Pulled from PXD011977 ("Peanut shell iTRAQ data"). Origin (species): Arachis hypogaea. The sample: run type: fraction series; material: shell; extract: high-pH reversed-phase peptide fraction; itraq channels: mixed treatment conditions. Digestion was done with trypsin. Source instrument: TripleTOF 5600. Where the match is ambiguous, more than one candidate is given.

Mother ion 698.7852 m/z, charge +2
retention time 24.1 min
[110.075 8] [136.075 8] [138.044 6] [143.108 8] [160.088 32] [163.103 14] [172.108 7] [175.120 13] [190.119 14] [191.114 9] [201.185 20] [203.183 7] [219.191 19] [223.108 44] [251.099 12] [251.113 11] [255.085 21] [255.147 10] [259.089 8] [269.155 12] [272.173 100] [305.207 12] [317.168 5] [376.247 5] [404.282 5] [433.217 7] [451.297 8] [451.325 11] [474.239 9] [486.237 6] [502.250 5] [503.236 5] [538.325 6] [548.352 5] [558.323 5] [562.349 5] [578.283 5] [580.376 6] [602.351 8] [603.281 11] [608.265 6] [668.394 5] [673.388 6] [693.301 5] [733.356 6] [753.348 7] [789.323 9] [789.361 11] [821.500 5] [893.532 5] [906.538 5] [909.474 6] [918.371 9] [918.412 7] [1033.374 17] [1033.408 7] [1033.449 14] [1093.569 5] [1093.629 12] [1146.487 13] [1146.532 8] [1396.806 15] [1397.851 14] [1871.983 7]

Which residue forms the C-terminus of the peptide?
R (arginine).

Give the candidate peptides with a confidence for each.
1) SYLDEWESDPR (high)

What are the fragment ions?
175.120,y1
272.173,y2
474.239,y4
603.281,y5
789.361,y6
918.412,y7
1033.408,y8
1146.487,y9
251.099,b2
608.265,b5
255.147,y2-NH3
223.108,a2
136.075,imm Y

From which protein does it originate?
3-hydroxyisobutyryl-CoA hydrolase (Ahy_A03g014327, A0A445DXE5), residues 87 to 97; number of other genes with the same peptide: 2.

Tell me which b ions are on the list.
b2 and b5.

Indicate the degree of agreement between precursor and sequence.
By calculation the m/z is 698.8044, which means an error of -27.5 ppm.

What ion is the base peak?
m/z 272.173 is identified as y2, representing the last 2 residues (PR), charge 1+.